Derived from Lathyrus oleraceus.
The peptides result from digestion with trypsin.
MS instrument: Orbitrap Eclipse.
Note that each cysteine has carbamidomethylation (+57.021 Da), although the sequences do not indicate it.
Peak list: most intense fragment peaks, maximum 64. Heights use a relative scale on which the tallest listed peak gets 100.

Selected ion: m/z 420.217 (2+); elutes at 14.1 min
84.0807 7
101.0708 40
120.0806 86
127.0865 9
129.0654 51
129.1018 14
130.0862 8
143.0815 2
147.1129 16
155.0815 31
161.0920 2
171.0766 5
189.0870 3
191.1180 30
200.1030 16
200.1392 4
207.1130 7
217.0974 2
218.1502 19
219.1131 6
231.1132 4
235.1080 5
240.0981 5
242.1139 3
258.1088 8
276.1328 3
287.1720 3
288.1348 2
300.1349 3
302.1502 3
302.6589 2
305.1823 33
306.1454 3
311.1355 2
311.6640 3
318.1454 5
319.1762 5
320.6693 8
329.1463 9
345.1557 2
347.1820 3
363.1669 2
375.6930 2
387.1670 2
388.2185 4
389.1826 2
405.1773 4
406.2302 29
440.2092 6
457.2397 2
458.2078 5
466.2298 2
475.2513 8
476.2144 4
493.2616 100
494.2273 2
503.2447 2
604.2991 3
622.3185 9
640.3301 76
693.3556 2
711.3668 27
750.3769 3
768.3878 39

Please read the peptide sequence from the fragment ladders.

Precursor neutral mass is 838.419 Da (m/z 420.217, charge state 2+).

y series | from C-terminus | start H2O + H+ (19.018):
y1 147.1129: +128.0951 = K
y2 218.1502: +71.0373 = A
y3 305.1823: +87.0321 = S
y4 406.2302: +101.0479 = T
y5 493.2616: +87.0314 = S
y6 640.3301: +147.0685 = F
y7 711.3668: +71.0367 = A
y8 768.3878: +57.0210 = G
What remains between the final y ion and the whole peptide (MH+)? 71.04 = A

Here is the b series, read from the N-terminus and starting from a proton (1.007):
b ion 129.0654: +128.0581 = a gap, perhaps Q, or A + G
b ion 200.1030: +71.0376 = A

AGAFSTSAK, calculated mass 838.418 Da, is the peptide that was matched.

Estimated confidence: 99%
Marked peaks:
147.1129 y1
218.1502 y2
305.1823 y3
406.2302 y4
493.2616 y5
640.3301 y6
320.6693 y6²⁺
711.3668 y7
768.3878 y8
129.0654 b2
200.1030 b3
129.1018 y1-H2O
130.0862 y1-NH3
200.1392 y2-H2O
287.1720 y3-H2O
388.2185 y4-H2O
475.2513 y5-H2O
622.3185 y6-H2O
311.6640 y6-H2O²⁺
693.3556 y7-H2O
347.1820 y7-H2O²⁺
750.3769 y8-H2O
375.6930 y8-H2O²⁺
101.0708 a2
161.0920 int ST-CO
171.0766 int ST-H2O
189.0870 int ST
191.1180 int AF-CO
207.1130 int FS-CO
217.0974 int FS-H2O
219.1131 int AF
235.1080 int FS
276.1328 int GAF
288.1348 int AFS-H2O
306.1454 int AFS
363.1669 int GAFS
84.0807 imm. K-NH3
120.0806 imm. F